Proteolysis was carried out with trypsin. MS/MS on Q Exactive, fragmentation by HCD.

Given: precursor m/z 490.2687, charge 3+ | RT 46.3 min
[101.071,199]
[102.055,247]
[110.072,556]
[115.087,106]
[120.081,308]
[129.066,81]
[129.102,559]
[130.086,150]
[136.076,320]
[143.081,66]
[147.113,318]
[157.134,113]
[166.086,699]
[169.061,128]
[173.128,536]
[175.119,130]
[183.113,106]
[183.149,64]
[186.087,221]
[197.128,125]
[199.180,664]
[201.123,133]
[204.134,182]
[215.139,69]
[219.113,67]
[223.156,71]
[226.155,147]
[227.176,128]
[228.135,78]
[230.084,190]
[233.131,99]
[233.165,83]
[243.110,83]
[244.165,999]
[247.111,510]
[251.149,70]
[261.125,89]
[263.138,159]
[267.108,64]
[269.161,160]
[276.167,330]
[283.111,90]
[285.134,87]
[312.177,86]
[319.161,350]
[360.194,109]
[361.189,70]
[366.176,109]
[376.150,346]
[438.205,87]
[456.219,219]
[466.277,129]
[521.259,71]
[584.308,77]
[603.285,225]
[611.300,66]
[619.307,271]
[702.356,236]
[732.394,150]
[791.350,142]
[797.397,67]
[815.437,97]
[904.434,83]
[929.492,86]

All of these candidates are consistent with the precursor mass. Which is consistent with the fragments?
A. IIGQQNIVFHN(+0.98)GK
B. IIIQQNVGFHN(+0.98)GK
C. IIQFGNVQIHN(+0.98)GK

Best fit: A

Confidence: firm, 99%
Matched peaks:
a2	199.18
y1-H2O	129.10
immonium H	110.07
y3	319.16
y1	147.11
immonium F	120.08
y6	702.36
y5	603.29
y4	456.22
immonium Q	101.07
y2	204.13
y1-NH3	130.09
b2	227.18
y7	815.44
y8	929.49